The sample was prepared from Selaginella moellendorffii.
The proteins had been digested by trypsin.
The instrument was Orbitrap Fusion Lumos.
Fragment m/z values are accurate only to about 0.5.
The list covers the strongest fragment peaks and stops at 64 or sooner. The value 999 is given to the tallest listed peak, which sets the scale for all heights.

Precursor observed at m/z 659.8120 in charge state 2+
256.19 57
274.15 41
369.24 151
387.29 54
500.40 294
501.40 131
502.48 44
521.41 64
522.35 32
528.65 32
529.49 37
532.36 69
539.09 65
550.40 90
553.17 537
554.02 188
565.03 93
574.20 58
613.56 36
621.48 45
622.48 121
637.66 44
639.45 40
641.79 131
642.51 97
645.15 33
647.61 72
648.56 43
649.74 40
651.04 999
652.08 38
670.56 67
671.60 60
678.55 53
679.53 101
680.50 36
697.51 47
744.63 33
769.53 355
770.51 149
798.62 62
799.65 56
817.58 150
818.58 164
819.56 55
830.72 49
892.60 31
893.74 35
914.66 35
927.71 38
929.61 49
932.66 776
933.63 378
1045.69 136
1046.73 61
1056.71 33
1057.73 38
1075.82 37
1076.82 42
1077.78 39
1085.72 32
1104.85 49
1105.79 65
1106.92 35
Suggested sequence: DGTIYFTDATSK [confident, 99%]
Mods: none; Calculated mass: 1317.6089 Da; Precursor mass error: +0.4 ppm; Explained intensity: 54%; Cleavages seen: 6 of 11; Protein's organism: Selaginella moellendorffii
Explained peaks:
256.19 57 "b3-H2O"
274.15 41 "b3"
369.24 151 "b4-H2O"
387.29 54 "b4"
500.40 294 "none"
501.40 131 "none"
502.48 44 "none"
521.41 64 "y5"
522.35 32 "none"
528.65 32 "none"
529.49 37 "none"
532.36 69 "b5-H2O"
539.09 65 "none"
550.40 90 "b5"
553.17 537 "none"
554.02 188 "none"
565.03 93 "y10-H2O²⁺"
574.20 58 "none"
613.56 36 "none"
621.48 45 "none"
622.48 121 "y6"
637.66 44 "none"
639.45 40 "none"
641.79 131 "none"
642.51 97 "none"
645.15 33 "none"
647.61 72 "none"
648.56 43 "none"
649.74 40 "none"
651.04 999 "precursor-H2O²⁺"
652.08 38 "none"
670.56 67 "none"
671.60 60 "none"
678.55 53 "none"
679.53 101 "b6-H2O"
680.50 36 "b6-H2O+i"
697.51 47 "b6"
744.63 33 "none"
769.53 355 "y7"
770.51 149 "y7+i"
798.62 62 "b7"
799.65 56 "none"
817.58 150 "none"
818.58 164 "none"
819.56 55 "none"
830.72 49 "none"
892.60 31 "none"
893.74 35 "none"
914.66 35 "none"
927.71 38 "none"
929.61 49 "none"
932.66 776 "y8"
933.63 378 "y8+i"
1045.69 136 "y9"
1046.73 61 "y9+i"
1056.71 33 "none"
1057.73 38 "none"
1075.82 37 "none"
1076.82 42 "none"
1077.78 39 "none"
1085.72 32 "b10"
1104.85 49 "none"
1105.79 65 "none"
1106.92 35 "none"